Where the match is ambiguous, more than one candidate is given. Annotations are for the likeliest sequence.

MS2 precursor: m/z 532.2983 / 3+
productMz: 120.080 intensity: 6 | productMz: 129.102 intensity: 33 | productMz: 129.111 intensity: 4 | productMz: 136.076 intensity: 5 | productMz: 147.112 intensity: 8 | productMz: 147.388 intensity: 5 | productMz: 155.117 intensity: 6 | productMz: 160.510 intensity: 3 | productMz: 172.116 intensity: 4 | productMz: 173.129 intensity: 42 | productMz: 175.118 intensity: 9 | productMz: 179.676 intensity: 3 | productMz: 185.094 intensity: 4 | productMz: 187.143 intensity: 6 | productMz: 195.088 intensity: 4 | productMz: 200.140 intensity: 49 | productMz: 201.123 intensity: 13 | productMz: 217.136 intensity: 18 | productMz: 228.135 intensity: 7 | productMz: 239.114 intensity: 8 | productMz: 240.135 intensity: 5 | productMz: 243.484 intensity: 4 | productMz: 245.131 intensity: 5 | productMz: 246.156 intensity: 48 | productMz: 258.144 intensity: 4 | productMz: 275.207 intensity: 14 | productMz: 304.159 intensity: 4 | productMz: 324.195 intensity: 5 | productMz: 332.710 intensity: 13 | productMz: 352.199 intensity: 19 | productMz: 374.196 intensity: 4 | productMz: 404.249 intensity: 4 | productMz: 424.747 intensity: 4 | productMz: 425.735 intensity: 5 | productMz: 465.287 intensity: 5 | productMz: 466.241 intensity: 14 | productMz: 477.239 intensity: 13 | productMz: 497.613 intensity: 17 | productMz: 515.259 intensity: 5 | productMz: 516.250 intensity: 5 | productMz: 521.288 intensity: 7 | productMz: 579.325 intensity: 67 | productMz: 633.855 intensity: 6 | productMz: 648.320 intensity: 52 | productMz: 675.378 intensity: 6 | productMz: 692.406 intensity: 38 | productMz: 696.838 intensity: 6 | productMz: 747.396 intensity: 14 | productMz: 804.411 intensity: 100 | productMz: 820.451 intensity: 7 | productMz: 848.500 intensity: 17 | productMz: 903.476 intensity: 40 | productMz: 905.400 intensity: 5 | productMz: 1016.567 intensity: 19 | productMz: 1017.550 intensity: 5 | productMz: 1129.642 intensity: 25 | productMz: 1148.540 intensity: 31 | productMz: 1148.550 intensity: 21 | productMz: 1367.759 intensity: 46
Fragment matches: 147.11 y1+ | 275.21 y2+ | 404.25 y3+ | 648.32 y5+ | 747.40 y6+ | 374.20 y6++ | 804.41 y7+ | 903.48 y8+ | 1016.57 y9+ | 1129.64 y10+ | 633.86 y11++ | 1367.76 y12+ | 228.14 b2+ | 466.24 b4+ | 579.33 b5+ | 692.41 b6+ | 848.50 b8+ | 424.75 b8++ | 129.10 y1-H2O+ | 258.14 y4-H2O++ | 675.38 b6-NH3+ | 465.29 b9-H2O++ | 200.14 a2+ | 239.11 internal-TH | 352.20 internal-ITH
Interpretation: NITHLIVGVDEEKK
Assignment confidence: 0.99
Modifications: none; Chemical formula: C70H119N19O23; Calculated monoisotopic mass: 1593.8726 Da; Mass error: +0.3 ppm; Bond coverage: 11 of 13; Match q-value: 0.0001; Source protein: Breast cancer type 1 susceptibility protein-like isoform X1 (LOC113497643, A0A7E5VXI2); Location: 1021-1034; Observed mass: 1593.873 Da; Residues whose order the peaks leave open: N1-I2, D10-E11

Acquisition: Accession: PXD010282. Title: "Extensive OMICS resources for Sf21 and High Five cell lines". The study covers Spodoptera frugiperda and Trichoplusia ni. Experimental condition: strain: High Five; material: cells; extract: tryptic peptides, high pH reversed-phase prefractionated; method: MaxQuant Andromeda peak list, HCD FTMS. Proteolytic enzyme: trypsin. Fragments with a clear isotope pattern were recalculated as singly charged ions.